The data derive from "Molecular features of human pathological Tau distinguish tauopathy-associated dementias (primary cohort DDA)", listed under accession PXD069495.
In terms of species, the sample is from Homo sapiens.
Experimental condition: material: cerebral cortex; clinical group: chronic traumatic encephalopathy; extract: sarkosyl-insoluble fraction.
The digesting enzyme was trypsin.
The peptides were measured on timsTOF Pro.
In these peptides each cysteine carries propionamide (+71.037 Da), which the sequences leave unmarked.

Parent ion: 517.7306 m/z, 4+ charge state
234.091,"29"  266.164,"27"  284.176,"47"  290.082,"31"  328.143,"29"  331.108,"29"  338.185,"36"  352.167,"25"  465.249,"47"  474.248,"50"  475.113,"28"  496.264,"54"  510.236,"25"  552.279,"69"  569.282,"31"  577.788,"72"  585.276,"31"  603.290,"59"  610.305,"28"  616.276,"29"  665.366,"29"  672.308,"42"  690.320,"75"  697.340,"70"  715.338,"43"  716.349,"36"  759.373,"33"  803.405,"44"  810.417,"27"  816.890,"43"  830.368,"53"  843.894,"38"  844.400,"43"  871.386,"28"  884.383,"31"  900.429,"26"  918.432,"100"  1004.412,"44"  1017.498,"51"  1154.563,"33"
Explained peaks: 284.176 = y2 +HK, 474.248 = y3 +W(kyn), 603.290 = y4 +E, 690.320 = y5 +S, 803.405 = y6 +I, 918.432 = y7 +D, 1017.498 = y8 +V, 1154.563 = y9 +H, 577.788 = y9^2, 759.373 = y12^2 +YSL, 816.890 = y13^2 +D, 266.164 = y2-18, 585.276 = y4-18, 672.308 = y5-18, 900.429 = y7-18, 234.091 = a2, 290.082 = int(CD), 328.143 = int(W(kyn)H), 338.185 = int(SLH), 465.249 = int(LHVD)
Best candidate: SCCDYSLHVDISEW(kyn)HK, probability 0.90
Modified residues: oxidation to kynurenine on W14
Share of listed intensity explained: 54%
Source protein: Dihydropyrimidinase-related protein 2 (DPYSL2, Q16555)
Position in protein: 131-146
Precursor neutral mass: 2066.893 Da
Order not shown by the fragments: S1-C3, Y5-L7, H15-K16